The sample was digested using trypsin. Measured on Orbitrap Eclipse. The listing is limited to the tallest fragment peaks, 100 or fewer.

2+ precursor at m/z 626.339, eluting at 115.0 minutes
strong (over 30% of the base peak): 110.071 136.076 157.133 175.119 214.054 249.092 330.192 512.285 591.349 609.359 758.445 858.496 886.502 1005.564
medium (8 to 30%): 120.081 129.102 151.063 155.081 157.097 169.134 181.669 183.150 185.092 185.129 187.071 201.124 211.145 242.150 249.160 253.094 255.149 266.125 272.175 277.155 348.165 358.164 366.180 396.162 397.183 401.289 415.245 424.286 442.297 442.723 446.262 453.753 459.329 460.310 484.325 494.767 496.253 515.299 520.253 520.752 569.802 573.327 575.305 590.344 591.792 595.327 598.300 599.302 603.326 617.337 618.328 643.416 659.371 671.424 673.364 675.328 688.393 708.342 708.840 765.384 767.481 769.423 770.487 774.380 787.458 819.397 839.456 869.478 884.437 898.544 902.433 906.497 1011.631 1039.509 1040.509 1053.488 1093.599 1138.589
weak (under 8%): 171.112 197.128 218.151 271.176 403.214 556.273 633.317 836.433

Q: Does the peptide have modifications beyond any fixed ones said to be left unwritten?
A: No modifications to list.

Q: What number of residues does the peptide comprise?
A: The peptide is 10 residues long.

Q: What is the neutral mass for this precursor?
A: 1250.663 Da, found by subtracting 1.00728 from the m/z and multiplying the difference by 2.

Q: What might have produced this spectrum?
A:
1) LDHQDIELLR (very high, 99%)

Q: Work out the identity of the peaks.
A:
Imm-H	110.071
y1	175.119
a2	201.124
y2-NH3	271.176
b3-H2O	348.165
internal-DIE	358.164
b3	366.180
y3	401.289
y8(2+)	512.285
y9(2+)	569.802
parent-H2O(2+)	617.337
y5	643.416
y6	758.445
y7-NH3	869.478
y7	886.502
y9	1138.589

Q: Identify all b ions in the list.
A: b3.